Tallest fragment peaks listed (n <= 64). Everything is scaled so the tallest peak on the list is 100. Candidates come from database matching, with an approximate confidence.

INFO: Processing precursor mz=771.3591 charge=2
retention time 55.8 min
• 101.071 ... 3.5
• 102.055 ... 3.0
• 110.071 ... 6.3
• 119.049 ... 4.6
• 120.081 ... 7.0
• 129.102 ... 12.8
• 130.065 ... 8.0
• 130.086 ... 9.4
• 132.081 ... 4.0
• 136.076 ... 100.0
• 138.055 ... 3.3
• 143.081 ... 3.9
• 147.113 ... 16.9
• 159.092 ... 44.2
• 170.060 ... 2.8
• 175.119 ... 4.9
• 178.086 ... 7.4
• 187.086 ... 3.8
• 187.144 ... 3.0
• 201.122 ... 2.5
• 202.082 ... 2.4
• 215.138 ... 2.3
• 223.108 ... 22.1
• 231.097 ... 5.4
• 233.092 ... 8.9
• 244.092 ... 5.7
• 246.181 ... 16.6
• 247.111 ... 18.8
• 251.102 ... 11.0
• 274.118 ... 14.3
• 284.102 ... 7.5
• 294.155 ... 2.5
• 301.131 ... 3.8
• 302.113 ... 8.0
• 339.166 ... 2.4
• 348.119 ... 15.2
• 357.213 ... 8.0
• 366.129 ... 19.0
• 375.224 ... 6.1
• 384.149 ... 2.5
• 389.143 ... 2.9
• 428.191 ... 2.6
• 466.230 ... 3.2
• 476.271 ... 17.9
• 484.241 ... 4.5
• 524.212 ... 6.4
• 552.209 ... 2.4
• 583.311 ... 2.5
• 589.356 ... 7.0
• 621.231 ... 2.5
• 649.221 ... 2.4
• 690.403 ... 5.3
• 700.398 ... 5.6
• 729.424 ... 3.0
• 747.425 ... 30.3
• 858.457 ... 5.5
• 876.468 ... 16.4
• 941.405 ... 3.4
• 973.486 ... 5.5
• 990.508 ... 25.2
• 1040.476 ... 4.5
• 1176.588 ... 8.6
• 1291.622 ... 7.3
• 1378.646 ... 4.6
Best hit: YSDWNEGTLTEVK
Probability correct: 0.99
PTMs: none; Elemental formula: C68H100N16O25; Precursor mass error: -0.6 ppm; Bond coverage: 12 of 12; Observed mass: 1540.704 Da; Order taken from the database: none
Fragment annotation:
E immonium	102.055
y1-H2O	129.102
y1-NH3	130.086
Y immonium	136.076
y1	147.113
W immonium	159.092
internal-TL-CO	187.144
internal-TL	215.138
a2	223.108
internal-TE	231.097
b2-H2O	233.092
internal-NE	244.092
y2	246.181
b2	251.102
internal-DW-CO	274.118
internal-WN	301.131
internal-DW	302.113
b3-H2O	348.119
y3-H2O	357.213
b3	366.129
y3	375.224
internal-SDW	389.143
y4	476.271
a4	524.212
b4	552.209
y5	589.356
b5-NH3	649.221
y6	690.403
y7	747.425
y8-H2O	858.457
y8	876.468
y9-NH3	973.486
y9	990.508
y10	1176.588
y11	1291.622
y12	1378.646

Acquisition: The specimen is from Drosophila melanogaster. The enzyme used for digestion was trypsin. For these measurements the instrument was Q Exactive and fragmentation was done by HCD.